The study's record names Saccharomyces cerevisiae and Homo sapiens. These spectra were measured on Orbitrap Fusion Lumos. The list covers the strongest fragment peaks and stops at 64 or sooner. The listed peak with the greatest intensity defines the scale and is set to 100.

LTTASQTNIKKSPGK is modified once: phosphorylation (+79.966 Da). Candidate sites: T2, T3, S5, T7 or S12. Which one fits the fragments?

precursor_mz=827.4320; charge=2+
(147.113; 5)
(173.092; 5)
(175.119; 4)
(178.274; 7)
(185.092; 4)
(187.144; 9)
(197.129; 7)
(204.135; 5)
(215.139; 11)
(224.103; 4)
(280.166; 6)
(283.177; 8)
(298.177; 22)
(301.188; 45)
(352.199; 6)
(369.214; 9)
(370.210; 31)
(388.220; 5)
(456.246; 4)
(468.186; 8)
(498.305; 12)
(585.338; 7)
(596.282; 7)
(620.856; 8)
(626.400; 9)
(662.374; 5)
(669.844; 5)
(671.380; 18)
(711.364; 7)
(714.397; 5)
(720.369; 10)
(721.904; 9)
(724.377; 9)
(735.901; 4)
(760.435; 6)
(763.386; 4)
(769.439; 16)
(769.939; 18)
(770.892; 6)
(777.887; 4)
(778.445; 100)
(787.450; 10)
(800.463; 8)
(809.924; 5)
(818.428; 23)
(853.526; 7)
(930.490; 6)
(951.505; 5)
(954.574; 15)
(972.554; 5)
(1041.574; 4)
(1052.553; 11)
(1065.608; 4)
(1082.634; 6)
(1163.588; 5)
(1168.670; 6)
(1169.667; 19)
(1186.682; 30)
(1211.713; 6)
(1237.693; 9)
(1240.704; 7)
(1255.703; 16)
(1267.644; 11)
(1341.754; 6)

For y4 at 468.186, y6 at 724.377 and b11 at 1186.682, S12 gives a match and placement on T7 gives none. y6 at 724.377, y9 at 1052.553 and b11 at 1186.682 can be explained by S12 but not by S5. S12 fits y9 at 1052.553, b11 at 1186.682 and y11 at 1267.644; the alternative, T3, fails to. Modification site S12, peptide LTTASQTNIKKS[+79.9663]PGK.

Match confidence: 99%
Identified fragments: precursor-H3PO4²⁺ at 778.445; y3 at 301.188; y4-H3PO4 at 370.210; b11 at 1186.682; precursor-H2O²⁺ at 818.428; b3-H2O at 298.177; y13-H3PO4²⁺ at 671.380; b12-H3PO4 at 1255.703; y9-H3PO4 at 954.574; y5-H3PO4 at 498.305; y11 at 1267.644; y9 at 1052.553; b2 at 215.139; y13²⁺ at 720.369; y14-H3PO4²⁺ at 721.904; y6-H3PO4 at 626.400; y6 at 724.377; a2 at 187.144; b4-H2O at 369.214; y4 at 468.186; y12-H3PO4²⁺ at 620.856; y3-H2O at 283.177; y13-H2O²⁺ at 711.364; y5 at 596.282; y12-H3PO4 at 1240.704; y8-H3PO4 at 853.526; b2-H2O at 197.129; b9 at 930.490; y13-H3PO4 at 1341.754; y10-H3PO4 at 1082.634; y14²⁺ at 770.892; b11-H2O at 1168.670; y8 at 951.505; y1 at 147.113; internal-TA at 173.092; y2 at 204.135; y12²⁺ at 669.844; y10-NH3 at 1163.588; b5-H2O at 456.246